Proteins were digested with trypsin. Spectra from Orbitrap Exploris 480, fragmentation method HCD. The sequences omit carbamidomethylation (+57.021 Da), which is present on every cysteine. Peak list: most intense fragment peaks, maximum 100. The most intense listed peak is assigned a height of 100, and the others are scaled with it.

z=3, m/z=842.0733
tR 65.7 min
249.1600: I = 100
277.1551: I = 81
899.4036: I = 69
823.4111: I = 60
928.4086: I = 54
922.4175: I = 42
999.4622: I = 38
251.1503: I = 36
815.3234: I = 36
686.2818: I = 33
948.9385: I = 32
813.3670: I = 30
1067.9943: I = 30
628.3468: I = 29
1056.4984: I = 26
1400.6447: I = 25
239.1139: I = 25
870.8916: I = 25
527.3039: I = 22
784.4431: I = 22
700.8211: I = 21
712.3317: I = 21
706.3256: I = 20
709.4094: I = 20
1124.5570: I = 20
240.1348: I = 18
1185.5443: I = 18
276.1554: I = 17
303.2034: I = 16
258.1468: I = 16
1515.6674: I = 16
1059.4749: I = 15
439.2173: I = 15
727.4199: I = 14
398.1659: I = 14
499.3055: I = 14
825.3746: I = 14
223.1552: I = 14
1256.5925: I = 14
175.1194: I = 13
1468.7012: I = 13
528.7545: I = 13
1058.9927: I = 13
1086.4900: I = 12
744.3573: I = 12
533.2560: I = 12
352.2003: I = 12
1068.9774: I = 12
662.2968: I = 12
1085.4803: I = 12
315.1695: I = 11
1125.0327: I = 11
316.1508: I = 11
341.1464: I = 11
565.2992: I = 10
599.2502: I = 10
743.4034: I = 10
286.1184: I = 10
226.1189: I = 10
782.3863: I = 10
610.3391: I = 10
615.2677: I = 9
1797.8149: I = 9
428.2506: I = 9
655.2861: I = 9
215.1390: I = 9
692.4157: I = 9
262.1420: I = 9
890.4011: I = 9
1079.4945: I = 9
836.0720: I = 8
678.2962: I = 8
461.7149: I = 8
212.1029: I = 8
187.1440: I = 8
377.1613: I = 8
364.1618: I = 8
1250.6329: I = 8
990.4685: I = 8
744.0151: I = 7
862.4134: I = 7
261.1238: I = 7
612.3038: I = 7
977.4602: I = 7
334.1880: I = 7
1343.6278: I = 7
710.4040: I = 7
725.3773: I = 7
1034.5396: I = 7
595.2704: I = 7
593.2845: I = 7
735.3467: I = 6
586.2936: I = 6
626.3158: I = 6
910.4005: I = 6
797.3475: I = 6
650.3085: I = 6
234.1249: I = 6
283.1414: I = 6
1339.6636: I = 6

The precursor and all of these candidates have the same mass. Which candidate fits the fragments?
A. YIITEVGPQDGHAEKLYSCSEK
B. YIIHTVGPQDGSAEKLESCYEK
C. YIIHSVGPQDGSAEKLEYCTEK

B, that is, YIIHTVGPQDGSAEKLESCYEK. How many b and y ions does each candidate match? 4 for A, 30 for B and 6 for C.

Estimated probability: 0.99
Fragment ions:
- int IH-CO, 223.16
- int PQ, 226.12
- int HT, 239.11
- a2, 249.16
- int IH, 251.15
- y2-H2O, 258.15
- y2, 276.16
- b2, 277.16
- int GPQ, 283.14
- int IHT-H2O, 334.19
- int PQD, 341.15
- int IHT, 352.20
- int GPQD, 398.17
- y3, 439.22
- a4, 499.31
- b4, 527.30
- y8(2+), 528.75
- y9(2+), 593.28
- y4, 599.25
- b5-H2O, 610.34
- b12-NH3(2+), 626.32
- b5, 628.35
- y5, 686.28
- y12(2+), 700.82
- b6-H2O, 709.41
- y19(3+), 712.33
- b6, 727.42
- b7, 784.44
- y14-H2O(2+), 813.37
- y6, 815.32
- parent-H2O(3+), 836.07
- y15(2+), 870.89
- y16-H2O(2+), 890.40
- y16(2+), 899.40
- y7-H2O, 910.40
- y7, 928.41
- y17(2+), 948.94
- y18-H2O(2+), 990.47
- y18(2+), 999.46
- y8, 1056.50
- y19-H2O(2+), 1058.99
- y19-NH3(2+), 1059.47
- y19(2+), 1067.99
- b10, 1124.56
- b20(2+), 1125.03
- y9, 1185.54
- b12-H2O, 1250.63
- y10, 1256.59
- b13, 1339.66
- y11, 1343.63
- y12, 1400.64
- b14, 1468.70
- y13, 1515.67
- y16, 1797.81